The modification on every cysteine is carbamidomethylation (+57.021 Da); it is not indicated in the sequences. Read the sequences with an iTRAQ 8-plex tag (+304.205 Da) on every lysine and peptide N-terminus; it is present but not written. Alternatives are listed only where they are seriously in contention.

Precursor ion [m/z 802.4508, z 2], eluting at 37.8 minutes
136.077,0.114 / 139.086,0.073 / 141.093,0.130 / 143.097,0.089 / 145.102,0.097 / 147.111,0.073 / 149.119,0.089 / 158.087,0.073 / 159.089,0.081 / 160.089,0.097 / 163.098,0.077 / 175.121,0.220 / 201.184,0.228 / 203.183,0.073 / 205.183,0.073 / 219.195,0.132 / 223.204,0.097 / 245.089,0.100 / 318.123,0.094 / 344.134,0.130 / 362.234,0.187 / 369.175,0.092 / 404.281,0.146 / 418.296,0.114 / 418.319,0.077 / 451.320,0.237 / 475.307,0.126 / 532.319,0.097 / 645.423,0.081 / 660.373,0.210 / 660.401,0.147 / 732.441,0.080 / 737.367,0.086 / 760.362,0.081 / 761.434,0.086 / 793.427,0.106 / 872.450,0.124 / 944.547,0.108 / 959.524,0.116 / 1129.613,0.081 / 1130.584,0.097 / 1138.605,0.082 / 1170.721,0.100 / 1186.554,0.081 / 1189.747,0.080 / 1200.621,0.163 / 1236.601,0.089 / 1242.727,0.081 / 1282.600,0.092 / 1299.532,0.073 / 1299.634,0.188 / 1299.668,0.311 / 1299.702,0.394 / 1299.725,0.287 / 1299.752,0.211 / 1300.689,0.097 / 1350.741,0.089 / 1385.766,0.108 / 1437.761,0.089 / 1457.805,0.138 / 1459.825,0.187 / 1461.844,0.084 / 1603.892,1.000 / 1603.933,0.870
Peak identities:
- y1 +R, 175.12
- y5, 660.37
- y7 +PD, 872.45
- y10 +GLS, 1129.61
- b1 +G, 362.23
- b4 +LGL, 645.42
- b7 +SPD, 944.55
- b9 +LI, 1170.72
- y2-NH3, 318.12
Rank 1: GLGLSPDLIVCR
Match confidence: highly likely, 90%
Modified residues: only the fixed ones | Chemical formula: C63[13C]7H122N19[15N]O20S | Calculated mass: 1602.9070 Da | Precursor error: -12.4 ppm | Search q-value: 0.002 | Protein match: CTP synthase (CTPS2, A0ABI7W2S4) | Taxon: Felis catus | Observed mass: 1602.887 Da | Order taken from the database: G3-L4, P6-D7, V10-C11

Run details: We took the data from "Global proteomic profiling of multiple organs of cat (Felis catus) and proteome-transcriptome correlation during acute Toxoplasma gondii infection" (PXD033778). The sample was prepared from Felis catus. Digestion of the proteins employed trypsin. Measurements were performed with TripleTOF 5600 as the instrument.